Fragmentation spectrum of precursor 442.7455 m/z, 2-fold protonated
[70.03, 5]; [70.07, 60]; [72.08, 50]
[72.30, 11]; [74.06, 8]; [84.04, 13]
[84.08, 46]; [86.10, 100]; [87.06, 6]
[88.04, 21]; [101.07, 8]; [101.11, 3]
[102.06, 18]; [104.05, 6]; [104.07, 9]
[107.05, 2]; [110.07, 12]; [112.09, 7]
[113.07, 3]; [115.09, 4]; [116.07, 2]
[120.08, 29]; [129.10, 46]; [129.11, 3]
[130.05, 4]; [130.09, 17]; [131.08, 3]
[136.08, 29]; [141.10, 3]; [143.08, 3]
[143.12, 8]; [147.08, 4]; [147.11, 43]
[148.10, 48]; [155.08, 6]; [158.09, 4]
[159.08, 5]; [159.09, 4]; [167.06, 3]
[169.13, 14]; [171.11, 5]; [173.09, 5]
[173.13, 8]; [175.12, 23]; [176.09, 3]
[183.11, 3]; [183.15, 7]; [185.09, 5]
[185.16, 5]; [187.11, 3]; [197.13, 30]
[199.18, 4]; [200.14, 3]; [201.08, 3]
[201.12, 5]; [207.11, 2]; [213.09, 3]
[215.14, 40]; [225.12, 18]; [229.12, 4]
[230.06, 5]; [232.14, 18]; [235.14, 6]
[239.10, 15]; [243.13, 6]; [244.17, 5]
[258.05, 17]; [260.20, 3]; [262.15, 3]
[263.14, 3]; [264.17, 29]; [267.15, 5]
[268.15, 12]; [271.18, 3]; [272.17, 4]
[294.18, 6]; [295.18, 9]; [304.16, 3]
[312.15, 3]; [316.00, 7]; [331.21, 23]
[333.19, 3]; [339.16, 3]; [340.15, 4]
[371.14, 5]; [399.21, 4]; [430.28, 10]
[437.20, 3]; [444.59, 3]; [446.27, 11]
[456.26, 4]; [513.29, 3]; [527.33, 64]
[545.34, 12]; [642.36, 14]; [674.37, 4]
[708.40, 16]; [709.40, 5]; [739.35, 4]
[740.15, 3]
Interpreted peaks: 175.12 (y1); 232.14 (y2); 331.21 (y3); 430.28 (y4); 527.33 (y5); 264.17 (y5^2); 642.36 (y6); 243.13 (b2); 158.09 (y1-17); 225.12 (b2-18); 340.15 (b3-18); 437.20 (b4-18); 102.06 (a1); 215.14 (a2); 169.13 (int(PV-28)); 185.09 (int(DP-28)); 197.13 (int(PV)); 201.12 (int(LD-28)); 213.09 (int(DP)); 229.12 (int(LD)); 312.15 (int(DPV)); 70.07 (imm(P)); 72.08 (imm(V)); 84.04 (imm(E-18)); 86.10 (imm(L/I)); 88.04 (imm(D)); 112.09 (imm(R-17)); 129.11 (imm(R))
Putative peptide: ELDPVVGR
Certainty: 99%
Modified residues: none
Theoretical neutral mass: 883.4763 Da
Precursor error: +0.1 ppm
Bond coverage: 6 of 7
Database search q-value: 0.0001
Observed mass: 883.476 Da

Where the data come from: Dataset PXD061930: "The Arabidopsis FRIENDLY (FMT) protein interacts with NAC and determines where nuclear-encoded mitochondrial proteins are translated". The origin of the sample is Arabidopsis thaliana. Conditions of this sample: material: seedlings; time: 8 days growth, 6 h biotin labelling; medium: liquid medium; extract: streptavidin-purified biotinylated proteins, on-bead trypsin digest. The sample was digested using trypsin. Source instrument: Q Exactive Plus.